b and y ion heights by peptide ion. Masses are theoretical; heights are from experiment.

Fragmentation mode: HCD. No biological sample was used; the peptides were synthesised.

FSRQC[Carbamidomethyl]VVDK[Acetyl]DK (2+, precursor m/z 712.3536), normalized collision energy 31
147.113  34 y1
262.140  37 y2
391.209  5 b3
432.245  65 y3
547.272  36 y4
639.301  8 b10^2
646.341  20 y5
745.409  5 y6
778.366  17 b6
877.435  44 b7
992.462  100 b8
1162.567  18 b9
1277.594  53 b10

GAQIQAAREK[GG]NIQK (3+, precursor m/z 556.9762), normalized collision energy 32
129.066  26 b2
147.113  9 y1
257.124  28 b3
275.171  8 y2
370.208  4 b4
388.255  3 y3
515.294  3 y7^2
550.812  8 y8^2
586.331  40 y9^2
650.360  83 y10^2
706.902  100 y11^2
770.931  37 y12^2

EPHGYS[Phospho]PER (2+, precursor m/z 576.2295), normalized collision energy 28
175.119  8 y1
227.103  1 b2
364.162  4 b3
401.214  21 y3
463.182  100 y7^2
511.708  14 y8^2
568.213  2 y4
731.276  2 y5
751.245  1 b6
788.297  12 y6
925.356  5 y7

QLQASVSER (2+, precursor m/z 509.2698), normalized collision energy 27
175.119  8 y1
242.150  29 b2
289.151  1 y5^2
304.162  6 y2
370.208  9 b3
388.698  10 y7^2
391.194  48 y3
441.246  2 b4
445.241  3 y8^2
490.262  34 y4
577.294  81 y5
648.331  100 y6
776.390  94 y7
889.474  6 y8

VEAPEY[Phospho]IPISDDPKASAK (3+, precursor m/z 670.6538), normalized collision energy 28
147.113  5 y1
229.118  100 b2
300.155  31 b3
301.187  29 y6^2
305.182  5 y3
358.701  2 y7^2
376.219  5 y4
416.214  2 y8^2
459.730  9 y9^2
564.798  26 y11^2
601.367  43 y6
621.340  5 y12^2
716.394  6 y7
742.855  5 y13^2
769.280  5 b6
807.377  8 y14^2
831.421  6 y8
855.903  68 y15^2
882.365  9 b7
891.422  26 y16^2
918.453  42 y9
1031.537  5 y10
1128.589  69 y11
1241.674  5 y12

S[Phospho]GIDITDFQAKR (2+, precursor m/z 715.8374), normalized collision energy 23
175.119  18 y1
303.214  5 y2
338.111  33 b3
374.251  13 y3
453.138  45 b4
489.772  20 y8^2
502.310  12 y4
547.285  78 y9^2
566.222  19 b5
603.828  15 y10^2
632.338  69 y11^2
649.378  45 y5
764.405  29 y6
782.297  9 b7
865.453  100 y7
978.537  43 y8
1093.564  67 y9

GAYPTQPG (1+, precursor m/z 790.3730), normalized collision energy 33
173.092  52 y2
292.129  47 b3
301.151  23 y3
389.182  17 b4
490.230  56 b5
499.251  100 y5
618.288  35 b6
662.314  27 y6